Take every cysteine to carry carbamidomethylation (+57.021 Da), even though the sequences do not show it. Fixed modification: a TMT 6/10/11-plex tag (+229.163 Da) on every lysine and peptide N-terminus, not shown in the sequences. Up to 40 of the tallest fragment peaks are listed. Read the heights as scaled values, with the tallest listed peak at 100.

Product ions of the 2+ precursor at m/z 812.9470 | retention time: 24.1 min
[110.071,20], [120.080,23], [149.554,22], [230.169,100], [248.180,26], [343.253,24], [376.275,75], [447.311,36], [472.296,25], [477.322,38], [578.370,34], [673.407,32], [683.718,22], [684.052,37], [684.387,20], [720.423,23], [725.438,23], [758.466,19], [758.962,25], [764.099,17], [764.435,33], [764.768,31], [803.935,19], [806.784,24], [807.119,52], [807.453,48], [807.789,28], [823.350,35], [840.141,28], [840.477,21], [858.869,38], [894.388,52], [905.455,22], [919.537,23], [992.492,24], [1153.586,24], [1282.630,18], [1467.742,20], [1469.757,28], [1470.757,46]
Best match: LESGSMASWAK (90%)
Modifications: only the fixed ones
Molecular formula: C66[13C]8H119N15[15N]2O21S
Theoretical neutral mass: 1623.8696 Da
Precursor error: +6.0 ppm
Intensity explained: 31%
Backbone bonds with an ion: 6 of 10
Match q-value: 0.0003
Protein: Putative GTPase activating protein (CTHT_0054710, G0SBT4)
Precursor neutral mass: 1623.879 Da
Order not fixed by the main ion series: S3-A7
Assigned peaks:
[110.071,20] "?", [120.080,23] "?", [149.554,22] "?", [230.169,100] "whole tag", [248.180,26] "?", [343.253,24] "b1", [376.275,75] "y1", [447.311,36] "y2", [472.296,25] "b2", [477.322,38] "?", [578.370,34] "?", [673.407,32] "?", [683.718,22] "?", [684.052,37] "?", [684.387,20] "?", [720.423,23] "y4", [725.438,23] "?", [758.466,19] "?", [758.962,25] "?", [764.099,17] "?", [764.435,33] "?", [764.768,31] "?", [803.935,19] "precursor-H2O^2", [806.784,24] "?", [807.119,52] "?", [807.453,48] "?", [807.789,28] "?", [823.350,35] "?", [840.141,28] "?", [840.477,21] "?", [858.869,38] "?", [894.388,52] "?", [905.455,22] "b7", [919.537,23] "?", [992.492,24] "b8", [1153.586,24] "y9", [1282.630,18] "y10", [1467.742,20] "?", [1469.757,28] "?", [1470.757,46] "?"

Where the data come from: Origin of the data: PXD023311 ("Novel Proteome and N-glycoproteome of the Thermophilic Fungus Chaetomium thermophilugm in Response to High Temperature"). Sampled organism(s): Thermochaetoides thermophila. Sample details: strain: CGMCC 3.17990; material: mycelium; medium: CCM medium; time: 3 days growth; temperature: 30, 50 and 55 °C mixed in one TMT set; fraction: 12. The enzyme used for digestion was trypsin. Setup: Q Exactive Plus, HCD.